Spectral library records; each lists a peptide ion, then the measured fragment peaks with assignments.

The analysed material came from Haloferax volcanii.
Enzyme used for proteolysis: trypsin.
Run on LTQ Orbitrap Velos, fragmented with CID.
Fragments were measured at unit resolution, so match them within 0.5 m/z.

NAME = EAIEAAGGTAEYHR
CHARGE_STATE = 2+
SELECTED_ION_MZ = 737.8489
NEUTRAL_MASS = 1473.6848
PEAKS
296.3=111 b3-H2O
314.3=125 b3
415.1=107
443.3=94 b4
452.4=79
454.2=66
469.2=107
475.3=309 y3
490.3=72
550.8=123
589.9=126
633.9=69
649.2=101
652.8=78
673.5=94 y13 2+
675.7=296
679.6=82
680.8=81
683.4=89
684.9=155
689.3=78
694.7=131
699.6=143 b8
704.8=220
707.0=92
709.3=113
710.7=359
746.2=106
801.6=92
833.3=333 y7
834.6=131
872.7=167
884.1=227
887.9=98
890.5=999 y8
891.6=257 y8 M+1
961.5=329 y9
1001.8=82
1033.6=116
1161.6=72 y11
Chance of being right: 0.99